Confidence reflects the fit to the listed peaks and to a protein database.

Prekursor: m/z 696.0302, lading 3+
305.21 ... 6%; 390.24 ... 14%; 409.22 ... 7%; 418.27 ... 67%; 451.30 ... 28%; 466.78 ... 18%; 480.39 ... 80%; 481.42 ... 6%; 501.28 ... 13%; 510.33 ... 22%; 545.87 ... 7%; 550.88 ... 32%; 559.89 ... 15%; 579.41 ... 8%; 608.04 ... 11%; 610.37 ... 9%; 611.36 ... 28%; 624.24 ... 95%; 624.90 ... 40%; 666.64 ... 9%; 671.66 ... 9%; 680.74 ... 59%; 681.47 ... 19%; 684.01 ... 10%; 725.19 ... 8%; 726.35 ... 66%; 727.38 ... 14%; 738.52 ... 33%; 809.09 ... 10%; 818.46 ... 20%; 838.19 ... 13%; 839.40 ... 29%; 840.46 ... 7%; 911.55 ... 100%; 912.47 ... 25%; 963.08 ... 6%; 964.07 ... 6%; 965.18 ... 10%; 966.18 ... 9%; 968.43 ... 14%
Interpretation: [TMTpro]-VFEHDSVELN[Deamidated]C[Carbamidomethyl]K[TMTpro]
ID confidence: high
Runners-up: nothing close
Molecular formula: C79[13C]14H146N18[15N]4O29S
Monoisotopic mass: 2085.0698 Da
Explained intensity: 51%
Bonds covered: 8 of 11
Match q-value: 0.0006
Taxon: Homo sapiens
Measured neutral mass: 2085.069 Da
Residues whose order the peaks leave open: V1-H4
Peak identities: [(451.30, "y1"), (611.36, "y2"), (726.35, "y3"), (839.40, "y4"), (968.43, "y5"), (409.22, "b4²⁺"), (466.78, "b5²⁺"), (510.33, "b6²⁺"), (559.89, "b7²⁺"), (624.24, "b8²⁺"), (680.74, "b9²⁺"), (738.52, "b10²⁺"), (818.46, "b11²⁺"), (501.28, "b6-H2O²⁺"), (550.88, "b7-H2O²⁺"), (727.38, "y3+i"), (840.46, "y4+i")]

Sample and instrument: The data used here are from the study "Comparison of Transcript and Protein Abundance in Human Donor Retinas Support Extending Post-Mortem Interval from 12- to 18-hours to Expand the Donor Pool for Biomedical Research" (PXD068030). Sample organism: Homo sapiens. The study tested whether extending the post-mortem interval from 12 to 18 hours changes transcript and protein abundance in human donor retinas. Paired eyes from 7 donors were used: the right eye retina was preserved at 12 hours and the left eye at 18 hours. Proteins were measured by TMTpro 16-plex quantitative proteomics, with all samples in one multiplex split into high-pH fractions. Experimental condition: material: retina (macular punch inferior to fovea); mixed in multiplex: post-mortem interval 12 h and 18 h, 7 donors; fraction: high pH fraction 22% acetonitrile. Proteins were subjected to digestion with trypsin. Acquisition: CID on Orbitrap Eclipse. MS2 resolution: low (0.5 m/z tolerance).